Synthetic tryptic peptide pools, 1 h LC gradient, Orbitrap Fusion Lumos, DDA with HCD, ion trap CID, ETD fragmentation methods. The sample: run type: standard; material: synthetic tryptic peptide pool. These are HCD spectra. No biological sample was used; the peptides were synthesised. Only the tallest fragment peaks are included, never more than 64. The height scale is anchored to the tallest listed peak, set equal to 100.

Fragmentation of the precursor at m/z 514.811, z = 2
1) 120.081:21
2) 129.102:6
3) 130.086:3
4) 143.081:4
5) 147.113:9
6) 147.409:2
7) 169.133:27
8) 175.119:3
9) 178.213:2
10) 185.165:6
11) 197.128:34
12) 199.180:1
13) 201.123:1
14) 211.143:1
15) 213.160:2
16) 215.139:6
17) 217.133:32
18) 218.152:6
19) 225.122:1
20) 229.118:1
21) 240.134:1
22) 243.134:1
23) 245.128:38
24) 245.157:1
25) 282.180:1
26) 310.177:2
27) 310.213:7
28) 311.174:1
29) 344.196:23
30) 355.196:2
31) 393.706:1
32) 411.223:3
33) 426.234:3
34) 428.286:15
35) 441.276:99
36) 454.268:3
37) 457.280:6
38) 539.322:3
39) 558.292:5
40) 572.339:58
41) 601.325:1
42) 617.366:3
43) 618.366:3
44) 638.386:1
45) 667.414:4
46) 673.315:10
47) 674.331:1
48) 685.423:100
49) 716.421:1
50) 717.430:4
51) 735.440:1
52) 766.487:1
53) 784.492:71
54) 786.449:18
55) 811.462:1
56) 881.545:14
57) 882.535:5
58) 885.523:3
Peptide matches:
#1 FPVIGSPLAK, very high
Precursor neutral mass: 1027.607 Da; Specificity: one end was not made by the enzyme
Fragment annotation:
* 120.081 = immonium F
* 129.102 = y1-H2O
* 130.086 = y1-NH3
* 147.113 = y1
* 169.133 = internal-PV-CO
* 185.165 = internal-VI-CO
* 197.128 = internal-PV
* 201.123 = y2-NH3
* 211.143 = internal-PL
* 213.160 = internal-VI
* 217.133 = a2
* 218.152 = y2
* 245.128 = b2
* 282.180 = internal-PLA
* 310.213 = internal-PVI
* 344.196 = b3
* 355.196 = internal-IGSP
* 428.286 = y4
* 441.276 = y9++
* 454.268 = internal-PVIGS
* 457.280 = b4
* 572.339 = y6
* 667.414 = y7-H2O
* 685.423 = y7
* 766.487 = y8-H2O
* 784.492 = y8
* 811.462 = b8
* 881.545 = y9
* 882.535 = y9 M+1